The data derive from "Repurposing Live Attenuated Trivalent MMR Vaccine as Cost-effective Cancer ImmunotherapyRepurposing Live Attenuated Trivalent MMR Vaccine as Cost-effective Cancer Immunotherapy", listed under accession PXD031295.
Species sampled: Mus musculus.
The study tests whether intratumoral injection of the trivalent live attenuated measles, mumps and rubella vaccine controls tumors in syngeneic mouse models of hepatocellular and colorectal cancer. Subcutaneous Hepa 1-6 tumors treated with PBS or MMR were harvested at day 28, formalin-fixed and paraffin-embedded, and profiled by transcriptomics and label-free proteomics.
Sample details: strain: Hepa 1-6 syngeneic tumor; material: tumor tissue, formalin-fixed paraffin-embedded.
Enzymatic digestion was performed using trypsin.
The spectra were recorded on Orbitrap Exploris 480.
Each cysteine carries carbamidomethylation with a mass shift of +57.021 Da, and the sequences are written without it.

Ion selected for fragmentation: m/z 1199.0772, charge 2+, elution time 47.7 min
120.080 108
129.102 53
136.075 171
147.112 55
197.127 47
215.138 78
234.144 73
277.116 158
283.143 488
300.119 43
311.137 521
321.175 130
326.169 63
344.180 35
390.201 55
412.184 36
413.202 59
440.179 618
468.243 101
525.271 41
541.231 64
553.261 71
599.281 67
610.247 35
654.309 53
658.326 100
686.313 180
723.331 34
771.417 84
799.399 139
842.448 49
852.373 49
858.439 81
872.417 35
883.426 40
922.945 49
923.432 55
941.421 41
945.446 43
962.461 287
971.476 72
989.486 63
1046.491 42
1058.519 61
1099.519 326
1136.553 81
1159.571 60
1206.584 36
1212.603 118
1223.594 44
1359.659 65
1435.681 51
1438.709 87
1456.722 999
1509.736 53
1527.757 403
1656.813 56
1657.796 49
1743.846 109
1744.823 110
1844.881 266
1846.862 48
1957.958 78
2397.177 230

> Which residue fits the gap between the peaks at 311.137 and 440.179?
The residue matching the gap of 129.042 is glutamate (E), residue mass 129.043.

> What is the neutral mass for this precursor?
2396.140 Da, the result of (m/z minus 1.00728) times 2.

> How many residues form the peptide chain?
Number of residues: 20.

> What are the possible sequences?
YFEITSEAPFLHYLSMFSSK
Probability: 0.99
Other candidates: none

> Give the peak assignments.
mz,ion
120.080,F immonium
129.102,y1-18
136.075,Y immonium
147.112,y1
197.127,IT-18 internal
215.138,IT internal
234.144,y2
277.116,FE internal
283.143,a2
311.137,b2
321.175,y3
326.169,EIT-18 internal
344.180,EIT internal
390.201,FEI internal
412.184,a3
440.179,b3
468.243,y4
525.271,a4
553.261,b4
599.281,y5
654.309,b5
658.326,PFLHY internal
686.313,y6
723.331,b6-18
771.417,PFLHYL internal
799.399,y7
852.373,b7-18
872.417,y15^2+
922.945,y16^2+
941.421,b8
962.461,y8
1099.519,y9
1212.603,y10
1359.659,y11
1435.681,b12
1438.709,y12-18
1456.722,y12
1509.736,y13-18
1527.757,y13
1656.813,y14
1743.846,y15
1844.881,y16
1957.958,y17